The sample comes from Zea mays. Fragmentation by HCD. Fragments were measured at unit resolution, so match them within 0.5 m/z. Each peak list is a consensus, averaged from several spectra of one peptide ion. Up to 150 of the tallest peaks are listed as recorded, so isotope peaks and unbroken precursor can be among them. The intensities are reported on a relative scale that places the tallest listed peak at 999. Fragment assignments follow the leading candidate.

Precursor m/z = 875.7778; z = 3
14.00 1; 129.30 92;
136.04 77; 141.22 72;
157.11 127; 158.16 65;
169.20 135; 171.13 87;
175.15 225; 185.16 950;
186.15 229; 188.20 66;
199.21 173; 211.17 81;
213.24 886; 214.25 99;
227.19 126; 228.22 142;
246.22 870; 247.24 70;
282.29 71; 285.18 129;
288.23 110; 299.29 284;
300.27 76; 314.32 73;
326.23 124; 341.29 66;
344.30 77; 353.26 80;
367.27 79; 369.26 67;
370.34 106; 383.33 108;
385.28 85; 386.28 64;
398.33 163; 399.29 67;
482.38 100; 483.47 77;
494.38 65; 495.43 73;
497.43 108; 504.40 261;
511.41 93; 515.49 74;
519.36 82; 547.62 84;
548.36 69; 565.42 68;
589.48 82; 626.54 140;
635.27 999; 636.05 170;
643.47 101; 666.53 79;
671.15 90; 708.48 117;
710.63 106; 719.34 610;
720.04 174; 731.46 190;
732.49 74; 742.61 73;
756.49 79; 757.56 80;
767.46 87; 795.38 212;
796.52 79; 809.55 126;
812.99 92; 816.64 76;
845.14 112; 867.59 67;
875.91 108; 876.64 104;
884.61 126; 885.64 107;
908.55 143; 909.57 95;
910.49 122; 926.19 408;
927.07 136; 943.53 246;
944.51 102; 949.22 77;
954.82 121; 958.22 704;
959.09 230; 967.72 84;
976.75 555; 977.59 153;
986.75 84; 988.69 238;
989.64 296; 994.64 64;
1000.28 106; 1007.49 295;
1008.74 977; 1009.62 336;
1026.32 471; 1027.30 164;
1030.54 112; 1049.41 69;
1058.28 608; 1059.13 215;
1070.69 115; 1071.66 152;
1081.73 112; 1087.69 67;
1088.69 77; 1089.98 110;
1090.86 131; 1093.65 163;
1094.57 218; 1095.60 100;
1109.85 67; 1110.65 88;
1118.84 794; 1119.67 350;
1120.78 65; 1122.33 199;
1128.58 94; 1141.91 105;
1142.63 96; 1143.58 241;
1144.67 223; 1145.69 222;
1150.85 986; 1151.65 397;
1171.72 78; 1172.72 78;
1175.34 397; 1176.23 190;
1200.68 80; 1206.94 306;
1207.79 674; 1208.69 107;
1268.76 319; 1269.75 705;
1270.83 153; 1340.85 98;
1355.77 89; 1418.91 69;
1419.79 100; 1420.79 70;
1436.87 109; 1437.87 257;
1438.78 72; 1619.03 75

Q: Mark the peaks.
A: y1 at 175.15 | a2 at 185.16 | b2 at 213.24 | y2-H2O at 228.22 | y2 at 246.22 | b3 at 326.23 | y3-NH3 at 344.30 | b4 at 383.33 | y7++ at 398.33 | b5-NH3 at 494.38 | y9++ at 504.40 | b5 at 511.41 | y5 at 519.36 | b12-H2O++ at 643.47 | y7 at 795.38 | y7 iso1 at 796.52 | y15++ at 845.14 | y8 at 910.49 | y17++ at 958.22 | y9 at 1007.49 | y18++ at 1008.74 | y19++ at 1058.28 | b10 at 1093.65 | y10 at 1094.57 | y10 iso1 at 1095.60 | y20++ at 1122.33 | y21++ at 1150.85 | y22++ or b11 at 1206.94 | b13 at 1418.91 | y13 at 1419.79 | y13 iso1 at 1420.79 | b15 at 1619.03

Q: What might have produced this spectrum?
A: VLIGQVTPERLPDISPDEM(+15.99)ASDAR (firm)

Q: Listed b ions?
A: b2, b3, b4, b5, b10, b13 and b15.

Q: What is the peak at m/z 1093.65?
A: m/z 1093.65 corresponds to b10, i.e. the first 10 residues (VLIGQVTPER), charge 1+.

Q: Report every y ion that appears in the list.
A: y1, y2, y5, y7, y8, y9, y10, y13, y15, y17, y18, y19, y20 and y21.